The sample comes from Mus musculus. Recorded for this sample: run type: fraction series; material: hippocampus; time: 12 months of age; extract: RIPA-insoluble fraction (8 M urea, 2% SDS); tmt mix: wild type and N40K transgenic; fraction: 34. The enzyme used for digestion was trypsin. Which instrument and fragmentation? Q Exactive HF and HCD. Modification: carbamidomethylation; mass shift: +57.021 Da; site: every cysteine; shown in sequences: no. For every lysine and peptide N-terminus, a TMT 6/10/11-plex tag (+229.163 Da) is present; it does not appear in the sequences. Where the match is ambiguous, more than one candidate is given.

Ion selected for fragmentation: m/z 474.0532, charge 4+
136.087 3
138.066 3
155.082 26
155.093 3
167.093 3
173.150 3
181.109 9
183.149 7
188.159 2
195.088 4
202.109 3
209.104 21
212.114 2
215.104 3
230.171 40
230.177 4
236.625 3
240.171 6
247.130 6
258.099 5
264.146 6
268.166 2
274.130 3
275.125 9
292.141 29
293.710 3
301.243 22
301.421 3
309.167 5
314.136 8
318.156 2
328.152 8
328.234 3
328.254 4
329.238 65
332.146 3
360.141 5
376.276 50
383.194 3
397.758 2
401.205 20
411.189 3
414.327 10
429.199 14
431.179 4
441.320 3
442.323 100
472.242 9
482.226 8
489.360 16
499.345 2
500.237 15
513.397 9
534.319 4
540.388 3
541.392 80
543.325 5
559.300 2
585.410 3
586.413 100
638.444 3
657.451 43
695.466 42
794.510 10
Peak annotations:
y1 +K	376.276
y2 +I	489.360
y3 +P	586.413
y3++	293.710
y4 +A	657.451
y5 +H	794.510
y5++	397.758
y8++ +PGH	543.325
b1 +V	329.238
b2 +L	442.323
b3 +V	541.392
b4 +P	638.444
b5 +G	695.466
a1	301.243
a2	414.327
a3	513.397
int(PG)	155.082
int(GH-CO)	167.093
int(HA-CO)	181.109
int(GH)	195.088
int(HA)	209.104
int(HH-CO)	247.130
int(PGI)	268.166
int(HH)	275.125
int(PGH)	292.141
int(GHH)	332.146
int(PGHH)	429.199
int(PGHHA)	500.237
int(PGIPGH)	559.300
cleaved tag	230.171
Assignment: VLVPGIPGHHAPIK
Confidence: confident
Next best: none close
Modifications: only the fixed ones
Elemental formula: C84[13C]8H151N21[15N]2O19
Calculated monoisotopic mass: 1892.1766 Da
Precursor mass error: +3.8 ppm
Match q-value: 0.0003
Source protein: WD repeat-containing protein 43 (Wdr43, Q6ZQL4)
Location: 402-415
Observed mass: 1892.184 Da
Residues whose order the peaks leave open: P7-H9